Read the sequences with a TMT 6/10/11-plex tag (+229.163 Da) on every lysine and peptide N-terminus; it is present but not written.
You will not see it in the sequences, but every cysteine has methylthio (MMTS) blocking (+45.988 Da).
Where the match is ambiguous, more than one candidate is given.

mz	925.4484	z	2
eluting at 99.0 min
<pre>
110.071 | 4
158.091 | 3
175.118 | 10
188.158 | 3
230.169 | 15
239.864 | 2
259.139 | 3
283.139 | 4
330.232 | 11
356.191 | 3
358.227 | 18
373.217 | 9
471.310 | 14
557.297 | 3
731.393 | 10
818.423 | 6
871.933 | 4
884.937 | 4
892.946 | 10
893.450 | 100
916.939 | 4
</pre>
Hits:
* QLMESPANEM[+15.9949]TPTR (prob. 90%)
Modified residues: oxidation on M10; Calculated mass: 1848.8913 Da; Taxon: Rattus norvegicus
Fragment ions: prec-CH4SO²⁺ at 893.450 | b1 at 358.227 | whole tag at 230.169 | b2 at 471.310 | a1 at 330.232 | b4 at 731.393 | y1 at 175.118 | y3 at 373.217 | b5 at 818.423 | int(PAN) at 283.139 | prec-NH3²⁺ at 916.939 | y2-NH3 at 259.139 | y1-NH3 at 158.091 | y3-NH3 at 356.191

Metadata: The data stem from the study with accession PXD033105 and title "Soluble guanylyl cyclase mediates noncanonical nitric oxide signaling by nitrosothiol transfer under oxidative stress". Species in the dataset: Mus musculus and Rattus norvegicus. The peptides come from proteins digested with trypsin. These spectra were measured on Q Exactive HF.